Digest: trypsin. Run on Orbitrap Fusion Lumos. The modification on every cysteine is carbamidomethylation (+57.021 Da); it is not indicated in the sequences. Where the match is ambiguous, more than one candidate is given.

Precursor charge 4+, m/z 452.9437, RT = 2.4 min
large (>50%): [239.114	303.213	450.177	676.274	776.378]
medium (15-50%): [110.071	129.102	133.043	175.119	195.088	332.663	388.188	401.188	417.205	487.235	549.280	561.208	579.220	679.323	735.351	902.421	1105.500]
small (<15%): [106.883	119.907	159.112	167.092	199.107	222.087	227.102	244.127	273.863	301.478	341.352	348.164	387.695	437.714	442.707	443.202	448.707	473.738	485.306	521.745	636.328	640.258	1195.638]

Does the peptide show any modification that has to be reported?
No, nothing to report.

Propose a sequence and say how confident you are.
THSGERPHACPECDR [confident]

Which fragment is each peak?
{"Imm-H": 110.07, "Imm-C(cam)": 133.04, "y1+": 175.12, "internal PE-CO": 199.11, "internal PE": 227.10, "b2+": 239.11, "b8+++": 301.48, "b8-H2O++": 442.71, "b8-NH3++": 443.20, "y3+": 450.18, "b9++": 487.24, "y4-H2O+": 561.21, "y4+": 579.22, "y5+": 676.27, "b8+": 902.42}

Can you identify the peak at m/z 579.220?
Ion: y4+. m/z: 579.220. Corresponds to the last 4 residues (ECDR), charge 1+.